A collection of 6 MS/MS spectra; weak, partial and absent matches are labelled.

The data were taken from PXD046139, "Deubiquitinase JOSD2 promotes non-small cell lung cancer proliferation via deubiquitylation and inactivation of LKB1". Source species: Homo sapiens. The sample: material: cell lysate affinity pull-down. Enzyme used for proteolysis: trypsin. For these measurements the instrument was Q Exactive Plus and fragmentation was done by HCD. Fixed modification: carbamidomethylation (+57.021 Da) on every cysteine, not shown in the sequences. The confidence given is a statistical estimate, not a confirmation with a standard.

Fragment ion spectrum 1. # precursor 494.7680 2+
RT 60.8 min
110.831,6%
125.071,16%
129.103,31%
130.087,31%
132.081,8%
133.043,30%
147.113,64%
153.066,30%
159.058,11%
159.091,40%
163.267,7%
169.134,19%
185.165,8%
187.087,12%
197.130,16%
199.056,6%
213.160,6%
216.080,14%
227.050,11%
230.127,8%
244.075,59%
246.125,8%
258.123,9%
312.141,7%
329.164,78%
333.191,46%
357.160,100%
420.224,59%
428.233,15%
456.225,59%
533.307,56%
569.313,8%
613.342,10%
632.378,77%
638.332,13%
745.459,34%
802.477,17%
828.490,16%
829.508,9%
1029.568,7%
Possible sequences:
1. [Delta:H(2)C(2)]-CGLVLSWK, good, 90%
Annotated peaks:
- y_1-H2O, 129.103
- y_1-NH3, 130.087
- immonium C(cam), 133.043
- y_1, 147.113
- a_1, 159.058
- immonium W, 159.091
- LV-CO internal, 185.165
- LV internal, 213.160
- a_2, 216.080
- b_2, 244.075
- a_3, 329.164
- y_2, 333.191
- b_3, 357.160
- y_3, 420.224
- a_4, 428.233
- b_4, 456.225
- y_4, 533.307
- b_5, 569.313
- y_5, 632.378
- b_6-H2O, 638.332
- y_6, 745.459
- y_7, 802.477

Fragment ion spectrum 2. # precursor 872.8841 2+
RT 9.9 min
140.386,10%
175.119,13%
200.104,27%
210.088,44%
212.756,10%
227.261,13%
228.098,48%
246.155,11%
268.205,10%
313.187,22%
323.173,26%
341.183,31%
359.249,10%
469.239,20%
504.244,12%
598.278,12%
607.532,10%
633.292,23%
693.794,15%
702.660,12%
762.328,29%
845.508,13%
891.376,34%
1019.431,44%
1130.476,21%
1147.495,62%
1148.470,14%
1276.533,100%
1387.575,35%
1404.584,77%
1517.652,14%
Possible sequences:
1. [Delta:H(2)C(2)]-NSLQEQQEEEEEAR, good, 90%
Annotated peaks:
- y_1, 175.119
- a_2, 200.104
- b_2-H2O, 210.088
- b_2, 228.098
- y_2, 246.155
- a_3, 313.187
- b_3-H2O, 323.173
- b_3, 341.183
- b_4, 469.239
- y_4, 504.244
- b_5, 598.278
- y_5, 633.292
- y_11-H2O(2+), 693.794
- y_6, 762.328
- y_7, 891.376
- y_8, 1019.431
- y_9-NH3, 1130.476
- y_9, 1147.495
- y_10, 1276.533
- y_11-NH3, 1387.575
- y_11, 1404.584
- y_12, 1517.652

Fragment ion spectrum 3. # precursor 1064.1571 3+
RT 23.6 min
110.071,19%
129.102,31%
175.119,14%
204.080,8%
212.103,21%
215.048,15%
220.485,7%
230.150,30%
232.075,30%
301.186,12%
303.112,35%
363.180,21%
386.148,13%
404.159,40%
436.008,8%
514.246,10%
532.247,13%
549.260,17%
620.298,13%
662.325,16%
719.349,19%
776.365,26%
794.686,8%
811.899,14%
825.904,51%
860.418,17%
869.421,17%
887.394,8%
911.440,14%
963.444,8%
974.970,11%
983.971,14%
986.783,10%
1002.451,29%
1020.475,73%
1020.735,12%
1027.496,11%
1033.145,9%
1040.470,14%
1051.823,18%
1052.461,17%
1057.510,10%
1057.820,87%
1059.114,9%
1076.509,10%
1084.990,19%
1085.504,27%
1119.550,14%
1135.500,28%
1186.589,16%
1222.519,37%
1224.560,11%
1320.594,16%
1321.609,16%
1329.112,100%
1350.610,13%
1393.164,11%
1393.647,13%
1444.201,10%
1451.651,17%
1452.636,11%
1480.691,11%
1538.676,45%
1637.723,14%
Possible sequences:
1. ACATKPEELSVHNNVSTQSN[Deamidated]GSQQAWGMR with an M+2 precursor, good, 90%
Annotated peaks:
- immonium H, 110.071
- y_1, 175.119
- a_2, 204.080
- TK internal, 230.150
- b_2, 232.075
- ATK internal, 301.186
- b_3, 303.112
- y_3, 363.180
- b_4-H2O, 386.148
- b_4, 404.159
- b_5-H2O, 514.246
- b_5, 532.247
- y_4, 549.260
- y_5, 620.298
- b_12(2+), 662.325
- b_13(2+), 719.349
- b_14(2+), 776.365
- b_15(2+), 825.904
- b_16-H2O(2+), 860.418
- b_16(2+), 869.421
- b_8, 887.394
- b_17-NH3(2+), 911.440
- y_8, 963.444
- b_18-H2O(2+), 974.970
- b_18(2+), 983.971
- y_9-H2O, 1002.451
- y_9, 1020.475
- b_19(2+), 1027.496
- p-NH3(3+), 1057.820
- b_20(2+), 1084.990
- y_10, 1135.500
- b_11, 1186.589
- y_11, 1222.519
- b_25(2+), 1320.594
- y_24(2+), 1329.112
- y_12, 1350.610
- y_25(2+), 1393.164
- y_13, 1451.651
- y_14, 1538.676
- y_15, 1637.723

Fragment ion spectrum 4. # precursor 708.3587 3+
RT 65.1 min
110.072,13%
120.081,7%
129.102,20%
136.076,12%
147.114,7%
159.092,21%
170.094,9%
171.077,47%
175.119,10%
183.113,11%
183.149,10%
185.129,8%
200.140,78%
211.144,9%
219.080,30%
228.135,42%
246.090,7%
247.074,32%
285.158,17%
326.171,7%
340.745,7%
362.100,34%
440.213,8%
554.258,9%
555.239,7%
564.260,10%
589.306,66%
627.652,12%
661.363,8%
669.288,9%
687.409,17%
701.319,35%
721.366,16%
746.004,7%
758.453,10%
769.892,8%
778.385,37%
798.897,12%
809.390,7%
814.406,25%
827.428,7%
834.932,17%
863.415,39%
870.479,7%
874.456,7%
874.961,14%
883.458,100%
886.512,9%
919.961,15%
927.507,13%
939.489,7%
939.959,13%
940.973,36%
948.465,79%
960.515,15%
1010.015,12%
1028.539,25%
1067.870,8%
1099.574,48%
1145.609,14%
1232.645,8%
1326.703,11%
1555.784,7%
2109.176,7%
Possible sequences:
1. NLGIESQDVMQQATNAILR and a sodium ion in place of a proton (+21.982 Da), position not fixed by the fragments, good, 90%
Annotated peaks:
- y_1, 175.119
- a_2, 200.140
- b_2, 228.135
- b_3, 285.158
- y_6, 687.409
- y_7, 758.453
- y_14(2+), 798.897
- y_15(2+), 863.415
- y_8, 886.512
- y_16(2+), 919.961
- y_17-NH3(2+), 939.959
- y_17(2+), 948.465
- y_10, 1145.609

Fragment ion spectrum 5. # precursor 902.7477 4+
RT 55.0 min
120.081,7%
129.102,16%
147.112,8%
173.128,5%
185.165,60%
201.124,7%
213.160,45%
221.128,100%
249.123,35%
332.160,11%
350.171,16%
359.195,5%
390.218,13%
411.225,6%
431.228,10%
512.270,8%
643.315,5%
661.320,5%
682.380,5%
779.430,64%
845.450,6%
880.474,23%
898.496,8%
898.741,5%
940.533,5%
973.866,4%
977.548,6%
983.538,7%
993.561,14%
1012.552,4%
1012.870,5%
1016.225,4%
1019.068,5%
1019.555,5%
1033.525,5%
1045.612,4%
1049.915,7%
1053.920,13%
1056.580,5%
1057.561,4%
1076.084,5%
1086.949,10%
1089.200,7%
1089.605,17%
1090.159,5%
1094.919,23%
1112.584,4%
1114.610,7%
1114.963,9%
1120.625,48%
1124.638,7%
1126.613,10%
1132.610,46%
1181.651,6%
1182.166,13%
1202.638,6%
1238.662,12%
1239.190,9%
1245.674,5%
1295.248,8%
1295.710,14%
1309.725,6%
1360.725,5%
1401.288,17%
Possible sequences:
1. TFTVTEKPEVIDASELTPAVTTYKLVIN[Deamidated]GKTLK, tentative, 60%
Annotated peaks:
- immonium F, 120.081
- y_1-H2O, 129.102
- y_1, 147.112
- TV-CO internal, 173.128
- VI-CO internal, 185.165
- TV internal, 201.124
- VI internal, 213.160
- a_2, 221.128
- b_2, 249.123
- b_3-H2O, 332.160
- b_3, 350.171
- TEK internal, 359.195
- b_4-H2O, 431.228
- b_6-H2O, 661.320
- p-NH3(4+), 898.496
- p-NH3(4+) iso1, 898.741
- b_9, 1033.525
- y_19(2+), 1045.612
- y_29(3+), 1053.920
- y_30(3+), 1086.949
- y_31(3+), 1120.625
- y_21(2+), 1124.638
- b_10, 1132.610
- y_22(2+), 1182.166
- b_11, 1245.674
- b_12, 1360.725
- y_26(2+), 1401.288

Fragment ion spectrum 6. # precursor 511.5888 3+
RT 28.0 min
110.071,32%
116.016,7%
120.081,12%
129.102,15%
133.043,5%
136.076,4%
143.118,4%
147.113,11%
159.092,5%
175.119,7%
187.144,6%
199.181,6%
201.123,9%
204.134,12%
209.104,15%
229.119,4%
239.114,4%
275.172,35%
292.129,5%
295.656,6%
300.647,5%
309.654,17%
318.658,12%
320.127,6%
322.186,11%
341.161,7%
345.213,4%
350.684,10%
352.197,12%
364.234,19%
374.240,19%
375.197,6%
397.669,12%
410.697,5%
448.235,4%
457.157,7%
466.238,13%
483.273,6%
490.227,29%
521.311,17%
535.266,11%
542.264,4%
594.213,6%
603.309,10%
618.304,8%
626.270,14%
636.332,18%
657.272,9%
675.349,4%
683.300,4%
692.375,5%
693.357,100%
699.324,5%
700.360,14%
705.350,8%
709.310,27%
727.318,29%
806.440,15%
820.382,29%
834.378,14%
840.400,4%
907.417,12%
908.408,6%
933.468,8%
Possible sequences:
1. AHLGSCTLGN[Deamidated]FVAGK, firm, 99%
Annotated peaks:
- immonium H, 110.071
- immonium F, 120.081
- y_1-H2O, 129.102
- immonium C(cam), 133.043
- y_1, 147.113
- y_2, 204.134
- b_2, 209.104
- y_3, 275.172
- GN[Deamidated]F internal, 320.127
- b_3, 322.186
- y_4, 374.240
- b_5-H2O, 448.235
- b_5, 466.238
- y_5, 521.311
- b_6, 626.270
- y_6, 636.332
- y_7, 693.357
- a_7, 699.324
- b_7-H2O, 709.310
- b_7, 727.318
- y_8, 806.440
- b_8, 840.400